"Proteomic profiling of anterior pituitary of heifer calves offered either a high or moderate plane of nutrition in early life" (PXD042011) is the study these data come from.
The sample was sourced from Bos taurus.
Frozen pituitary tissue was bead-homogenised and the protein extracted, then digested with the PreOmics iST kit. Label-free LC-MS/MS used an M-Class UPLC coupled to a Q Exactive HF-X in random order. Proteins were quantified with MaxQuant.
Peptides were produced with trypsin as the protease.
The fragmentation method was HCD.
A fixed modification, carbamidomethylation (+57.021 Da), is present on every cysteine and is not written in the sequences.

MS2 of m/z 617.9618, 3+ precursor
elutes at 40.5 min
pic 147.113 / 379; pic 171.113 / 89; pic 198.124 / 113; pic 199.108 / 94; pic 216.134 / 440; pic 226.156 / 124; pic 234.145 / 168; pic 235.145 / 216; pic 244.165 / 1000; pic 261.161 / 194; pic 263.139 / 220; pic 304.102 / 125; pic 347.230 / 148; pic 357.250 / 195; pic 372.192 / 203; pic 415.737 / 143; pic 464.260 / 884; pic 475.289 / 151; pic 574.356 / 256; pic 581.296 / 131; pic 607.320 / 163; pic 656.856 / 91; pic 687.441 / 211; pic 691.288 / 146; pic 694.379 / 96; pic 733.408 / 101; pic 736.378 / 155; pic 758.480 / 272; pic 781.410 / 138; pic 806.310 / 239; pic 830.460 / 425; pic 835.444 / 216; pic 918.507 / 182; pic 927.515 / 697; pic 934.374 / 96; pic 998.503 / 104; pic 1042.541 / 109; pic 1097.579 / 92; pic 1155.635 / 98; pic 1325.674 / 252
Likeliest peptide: GSRGDSMDQCALVQSIK (confidence 98%)
Modified residues: only the fixed ones | Error: +1.1 ppm | Matched intensity: 24% | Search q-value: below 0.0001 | From protein: Collagen alpha-3(VI) chain (COL6A3, E1BB91) | Protein's organism: Bos taurus | Measured neutral mass: 1850.864 Da | Stretches of unproven order: G1-M7, S15-I16
Fragment matches: 147.113 = y1 | 758.480 = y7 | 574.356 = y5 | 806.310 = b8 | 687.441 = y6 | 918.507 = y8 | 475.289 = y4 | 347.230 = y3 | 691.288 = b7 | 581.296 = y10++ | 934.374 = b9